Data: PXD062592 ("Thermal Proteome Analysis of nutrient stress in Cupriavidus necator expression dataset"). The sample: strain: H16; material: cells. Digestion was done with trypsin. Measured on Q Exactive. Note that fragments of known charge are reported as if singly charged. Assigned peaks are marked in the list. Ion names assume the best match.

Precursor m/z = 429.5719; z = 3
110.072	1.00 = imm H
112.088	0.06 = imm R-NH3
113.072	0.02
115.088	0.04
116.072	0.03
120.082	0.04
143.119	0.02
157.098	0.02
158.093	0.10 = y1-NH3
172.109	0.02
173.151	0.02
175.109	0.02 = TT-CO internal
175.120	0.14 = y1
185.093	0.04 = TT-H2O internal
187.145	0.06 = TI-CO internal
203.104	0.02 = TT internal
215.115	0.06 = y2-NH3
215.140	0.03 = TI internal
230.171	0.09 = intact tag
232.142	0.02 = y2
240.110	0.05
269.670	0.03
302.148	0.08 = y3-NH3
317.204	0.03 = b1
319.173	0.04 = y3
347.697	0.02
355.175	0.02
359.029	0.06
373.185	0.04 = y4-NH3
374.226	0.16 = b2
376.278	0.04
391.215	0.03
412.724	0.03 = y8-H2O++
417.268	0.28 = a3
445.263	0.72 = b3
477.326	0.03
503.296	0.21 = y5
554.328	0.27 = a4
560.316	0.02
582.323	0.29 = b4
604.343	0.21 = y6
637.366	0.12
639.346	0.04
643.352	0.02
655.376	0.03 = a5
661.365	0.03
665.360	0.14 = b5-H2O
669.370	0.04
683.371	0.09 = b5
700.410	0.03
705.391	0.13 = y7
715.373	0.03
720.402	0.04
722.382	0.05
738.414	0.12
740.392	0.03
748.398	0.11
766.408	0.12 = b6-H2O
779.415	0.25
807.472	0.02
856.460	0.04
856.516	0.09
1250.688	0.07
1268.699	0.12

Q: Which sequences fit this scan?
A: (+229.16)-SGAHTTIASGR - confident

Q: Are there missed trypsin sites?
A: Zero missed sites.